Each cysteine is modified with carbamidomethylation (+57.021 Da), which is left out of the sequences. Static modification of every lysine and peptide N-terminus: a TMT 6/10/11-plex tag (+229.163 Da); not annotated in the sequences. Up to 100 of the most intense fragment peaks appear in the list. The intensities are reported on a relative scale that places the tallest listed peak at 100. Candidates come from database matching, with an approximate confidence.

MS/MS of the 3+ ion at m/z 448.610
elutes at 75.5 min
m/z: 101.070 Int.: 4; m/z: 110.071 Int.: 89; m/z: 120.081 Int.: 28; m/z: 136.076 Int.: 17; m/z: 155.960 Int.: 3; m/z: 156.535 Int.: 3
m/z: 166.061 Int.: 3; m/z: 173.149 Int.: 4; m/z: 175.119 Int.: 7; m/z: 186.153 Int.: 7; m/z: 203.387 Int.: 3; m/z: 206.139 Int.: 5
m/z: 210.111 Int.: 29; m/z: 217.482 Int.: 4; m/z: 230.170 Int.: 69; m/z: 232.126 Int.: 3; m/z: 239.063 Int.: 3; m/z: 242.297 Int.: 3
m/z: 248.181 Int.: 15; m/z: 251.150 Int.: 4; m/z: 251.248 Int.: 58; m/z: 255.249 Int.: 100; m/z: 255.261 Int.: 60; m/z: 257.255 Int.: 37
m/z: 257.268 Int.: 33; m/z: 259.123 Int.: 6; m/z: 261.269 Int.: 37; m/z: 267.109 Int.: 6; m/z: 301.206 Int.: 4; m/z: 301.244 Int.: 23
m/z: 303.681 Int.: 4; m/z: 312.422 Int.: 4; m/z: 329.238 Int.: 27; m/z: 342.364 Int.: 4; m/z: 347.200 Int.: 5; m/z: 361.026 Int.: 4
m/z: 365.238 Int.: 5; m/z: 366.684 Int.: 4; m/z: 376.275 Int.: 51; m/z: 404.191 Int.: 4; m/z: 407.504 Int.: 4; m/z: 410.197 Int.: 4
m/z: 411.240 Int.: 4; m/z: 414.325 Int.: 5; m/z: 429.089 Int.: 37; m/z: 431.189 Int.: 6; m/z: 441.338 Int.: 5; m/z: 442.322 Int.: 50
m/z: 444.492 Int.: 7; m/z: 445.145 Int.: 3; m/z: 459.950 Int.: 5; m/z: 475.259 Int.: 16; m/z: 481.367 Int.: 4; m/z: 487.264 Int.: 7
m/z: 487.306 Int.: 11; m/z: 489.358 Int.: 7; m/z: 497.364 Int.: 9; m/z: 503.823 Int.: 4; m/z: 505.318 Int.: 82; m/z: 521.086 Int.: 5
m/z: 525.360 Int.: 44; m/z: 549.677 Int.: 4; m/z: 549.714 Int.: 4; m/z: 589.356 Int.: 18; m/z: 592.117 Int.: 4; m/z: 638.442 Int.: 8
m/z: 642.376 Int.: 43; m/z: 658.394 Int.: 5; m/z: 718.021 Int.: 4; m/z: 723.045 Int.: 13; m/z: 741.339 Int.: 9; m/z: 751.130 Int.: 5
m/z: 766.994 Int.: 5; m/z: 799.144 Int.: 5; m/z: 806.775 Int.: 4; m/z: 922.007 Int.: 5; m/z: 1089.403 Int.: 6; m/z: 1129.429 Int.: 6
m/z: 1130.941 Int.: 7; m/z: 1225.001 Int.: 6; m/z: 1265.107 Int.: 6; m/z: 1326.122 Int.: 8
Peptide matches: {"VLM[Oxidation]LHEK": "98%"}
Modifications: oxidation on M3
Explained intensity: 41%
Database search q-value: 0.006
Source protein: Uncharacterized protein (A0A3Q2EGV0)
Residues: 9-15
Stretches of unproven order: none
Peak annotations: 110.071 immonium H; 505.318 y2; 230.170 whole tag; 376.275 y1; 442.322 b2; 525.360 b3-64; 642.376 y3; 329.238 b1; 301.244 a1; 589.356 b3; 487.306 y2-18; 638.442 b4-64; 414.325 a2

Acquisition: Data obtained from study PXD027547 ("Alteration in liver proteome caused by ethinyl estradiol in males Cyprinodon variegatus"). Derived from Cyprinodon variegatus. Recorded for this sample: run type: fraction series; material: liver; sex: male; TMT mix: 5 ethinyl estradiol 100 ng/L pools and 5 solvent control (DMSO) pools; time: 7 days exposure. Proteins were cut into peptides with trypsin. These spectra were measured on LTQ Orbitrap Elite.